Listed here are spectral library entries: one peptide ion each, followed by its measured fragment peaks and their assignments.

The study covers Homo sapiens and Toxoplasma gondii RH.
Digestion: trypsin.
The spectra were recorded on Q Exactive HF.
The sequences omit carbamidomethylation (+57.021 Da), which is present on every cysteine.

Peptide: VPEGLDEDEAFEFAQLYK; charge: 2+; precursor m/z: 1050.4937
227.103	7	internal-PE
284.125	10	internal-PEG
310.177	9	y2
369.215	8	?
397.212	8	internal-PEGL
423.262	9	y3
426.236	10	?
468.284	8	?
512.235	17	internal-PEGLD
525.295	7	?
551.319	12	y4
611.307	9	b6
622.360	18	y5
666.358	12	?
740.349	13	b7
749.406	13	?
756.308	19	?
769.424	25	y6
864.439	14	?
898.465	27	y7
938.472	17	?
956.388	17	?
963.499	10	?
990.504	8	?
1000.968	36	y17++
1034.516	18	?
1045.536	41	y8
1055.463	29	b10
1116.568	34	y9
1127.573	9	?
1135.575	31	?
1232.506	25	?
1245.610	25	y10
1264.629	17	?
1331.573	59	b12
1351.661	100	?
1360.642	35	y11
1450.722	43	?
1489.702	25	y12
1604.711	62	y13
Confidence: 0.99

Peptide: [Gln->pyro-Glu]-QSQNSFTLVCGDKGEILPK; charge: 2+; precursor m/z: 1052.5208
244.166	22	y2
376.153	10	?
441.175	10	b4
498.220	8	?
510.195	38	b5-H2O
528.206	50	b5
647.252	14	?
656.391	9	y6
657.263	17	b6-H2O
741.289	23	?
746.317	18	?
758.312	57	b7-H2O
760.326	28	?
776.329	23	b7
784.493	16	y7
831.396	10	?
854.387	9	?
859.397	28	?
867.939	13	?
871.395	27	b8-H2O
873.414	65	?
876.438	20	?
878.443	11	?
956.544	24	y9
960.446	9	?
970.465	8	b9-H2O
972.481	36	?
989.517	29	?
1017.464	8	?
1042.469	12	?
1074.534	19	?
1085.572	13	?
1099.560	20	y10-NH3
1116.578	100	y10
1186.606	19	?
1215.649	64	y11
1328.724	59	y12
1365.688	21	?
1417.708	27	?
1429.760	57	y13
Confidence: 0.99

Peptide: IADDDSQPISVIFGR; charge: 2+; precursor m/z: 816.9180
175.119	4	y1
277.155	3	?
319.152	8	?
322.188	15	?
379.208	3	y3
415.196	5	?
486.234	4	?
492.297	4	y4
678.396	10	y6
702.397	7	?
714.323	10	?
764.388	3	?
789.460	5	?
829.351	6	?
871.514	4	?
878.409	3	?
888.532	100	y8
919.446	19	?
928.418	6	?
931.492	8	?
947.471	4	?
960.524	24	?
999.571	5	y9-NH3
1003.473	3	?
1011.434	5	?
1016.574	11	?
1028.509	3	?
1041.485	8	?
1046.524	13	?
1048.578	8	?
1089.557	4	?
1103.630	18	y10
1145.582	17	?
1168.584	5	?
1218.649	11	y11
1258.656	11	?
1311.582	52	?
1314.607	24	?
1323.649	12	?
1448.705	12	y13
Confidence: 0.99